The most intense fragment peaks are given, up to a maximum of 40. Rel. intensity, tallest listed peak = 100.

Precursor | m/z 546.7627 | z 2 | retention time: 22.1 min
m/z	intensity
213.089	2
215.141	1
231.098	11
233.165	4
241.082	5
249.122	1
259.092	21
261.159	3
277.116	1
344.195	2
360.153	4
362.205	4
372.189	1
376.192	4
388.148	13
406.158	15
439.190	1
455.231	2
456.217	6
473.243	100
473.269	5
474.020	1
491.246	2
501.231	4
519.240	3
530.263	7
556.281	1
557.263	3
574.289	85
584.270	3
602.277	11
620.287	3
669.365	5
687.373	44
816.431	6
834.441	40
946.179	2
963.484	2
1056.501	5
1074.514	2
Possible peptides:
- Q[Deamidated]EFLTPSNR, near certain
Matched intensity: 92%
Backbone bonds with an ion: 6 of 8
Protein: Laccase BP76 (A0A0S3AND7)
Stretches of unproven order: S7-R9
What each peak is: 231.098 a2, 233.165 int(FL-CO), 241.082 b2-H2O, 249.122 int(EF-CO), 259.092 b2, 261.159 int(FL), 277.116 int(EF), 344.195 int(FLT-H2O), 362.205 int(FLT), 376.192 y3, 388.148 b3-H2O, 406.158 b3, 455.231 y4-H2O, 456.217 y4-NH3, 473.243 y4, 491.246 a4, 501.231 b4-H2O, 519.240 b4, 556.281 y5-H2O, 557.263 y5-NH3, 574.289 y5, 602.277 b5-H2O, 620.287 b5, 669.365 y6-H2O, 687.373 y6, 816.431 y7-H2O, 834.441 y7, 963.484 y8

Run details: Sample source (organism): Neocapritermes taracua. Experimental condition: material: purified blue laccase BP76 protein; extract: LysC and trypsin digest. The proteins were cleaved with trypsin. Mass spectrometer used: timsTOF SCP.